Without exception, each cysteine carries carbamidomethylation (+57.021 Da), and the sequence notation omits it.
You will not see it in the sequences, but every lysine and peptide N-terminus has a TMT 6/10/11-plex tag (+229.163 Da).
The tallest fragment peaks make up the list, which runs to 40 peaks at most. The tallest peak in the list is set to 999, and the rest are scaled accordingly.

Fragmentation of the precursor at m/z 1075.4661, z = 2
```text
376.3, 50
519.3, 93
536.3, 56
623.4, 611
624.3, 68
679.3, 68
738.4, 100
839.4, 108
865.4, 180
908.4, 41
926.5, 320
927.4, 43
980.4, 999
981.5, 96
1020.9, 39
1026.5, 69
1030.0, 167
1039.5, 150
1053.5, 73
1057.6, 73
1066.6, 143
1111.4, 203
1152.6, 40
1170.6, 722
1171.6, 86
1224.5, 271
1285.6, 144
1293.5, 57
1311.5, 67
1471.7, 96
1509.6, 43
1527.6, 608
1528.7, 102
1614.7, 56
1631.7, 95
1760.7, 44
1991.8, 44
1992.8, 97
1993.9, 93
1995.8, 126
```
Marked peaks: 376.3: y1 +K, 536.3: y2 +C, 623.4: y3 +S, 738.4: y4 +D, 839.4: y5 +T, 926.5: y6 +S, 1039.5: y7 +L, 1170.6: y8 +M, 1285.6: y9 +D, 1471.7: y11 +GE, 1631.7: y12 +C, 1760.7: y13 +E, 519.3: b2 +CE, 679.3: b3 +C, 865.4: b5 +GE, 980.4: b6 +D, 1111.4: b7 +M, 1224.5: b8 +L, 1311.5: b9 +S, 1527.6: b11 +TD, 908.4: y6-H2O, 1152.6: y8-H2O, 1293.5: b9-H2O, 1509.6: b11-H2O, 1066.6: precursor-H2O(2+), 624.3: y3+i, 927.4: y6+i, 981.5: b6+i, 1171.6: y8+i, 1528.7: b11+i
Match: CECGEDMLSTDSCK
Confidence: confident, 99%
Mods: only the fixed ones; Elemental formula: C78[13C]8H142N20[15N]2O33S4; Theoretical neutral mass: 2148.9202 Da; Mass error: -1.2 ppm; Backbone bonds with an ion: 12 of 13; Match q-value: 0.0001; Protein: Integrin beta-6 (ITGB6, P18564); Residues: 490-503; Taxon: Homo sapiens

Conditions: Source species: Homo sapiens. Recorded for this sample: fraction: 5. The proteins were cleaved with trypsin. The instrument in this experiment was Orbitrap Fusion Lumos; ions were fragmented by CID. Fragment masses are of low resolution, good to about 0.5 m/z.